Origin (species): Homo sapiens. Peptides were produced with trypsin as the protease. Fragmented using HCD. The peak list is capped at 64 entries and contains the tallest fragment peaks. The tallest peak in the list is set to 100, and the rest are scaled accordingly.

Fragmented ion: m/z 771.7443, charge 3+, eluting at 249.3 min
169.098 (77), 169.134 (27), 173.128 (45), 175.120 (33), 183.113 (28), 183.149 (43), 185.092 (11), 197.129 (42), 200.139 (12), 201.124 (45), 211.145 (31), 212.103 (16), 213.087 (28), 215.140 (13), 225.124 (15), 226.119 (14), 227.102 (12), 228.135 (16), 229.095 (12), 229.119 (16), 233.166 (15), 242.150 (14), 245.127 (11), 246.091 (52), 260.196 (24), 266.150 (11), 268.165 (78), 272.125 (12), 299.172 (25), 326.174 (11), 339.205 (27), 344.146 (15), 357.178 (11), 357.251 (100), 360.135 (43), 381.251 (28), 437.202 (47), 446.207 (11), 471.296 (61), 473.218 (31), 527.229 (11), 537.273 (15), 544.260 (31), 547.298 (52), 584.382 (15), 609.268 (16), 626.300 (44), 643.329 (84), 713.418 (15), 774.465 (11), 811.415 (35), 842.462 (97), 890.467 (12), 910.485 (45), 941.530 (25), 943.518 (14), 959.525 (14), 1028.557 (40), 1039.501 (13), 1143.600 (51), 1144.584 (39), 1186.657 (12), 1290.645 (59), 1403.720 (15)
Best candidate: MNNIAVPAVIFDSVEELNPLK (confidence 99%)
Mods: none; Precursor mass error: +1.1 ppm; Matched intensity: 72%; Cleavages seen: 17 of 20; Organism: Homo sapiens
Peaks accounted for: int(PA) = 169.098, int(VP-CO) = 169.134, int(PL-CO) = 183.149, int(VP) = 197.129, int(NI-CO) = 200.139, int(VE-CO) = 201.124, int(PL) = 211.145, int(NP) = 212.103, int(NI) = 228.135, int(NN) = 229.095, int(VE) = 229.119, b2 = 246.091, y2 = 260.196, int(AVP) = 268.165, int(NIA) = 299.172, int(AVPA) = 339.205, int(ELN) = 357.178, y3 = 357.251, b3 = 360.135, int(IAVP) = 381.251, y4 = 471.296, b4 = 473.218, b5-NH3 = 527.229, b5 = 544.260, y5 = 584.382, b6-NH3 = 626.300, b6 = 643.329, y6 = 713.418, b8 = 811.415, y7 = 842.462, b9 = 910.485, y8 = 941.530, y9 = 1028.557, y10 = 1143.600, y11 = 1290.645, y12 = 1403.720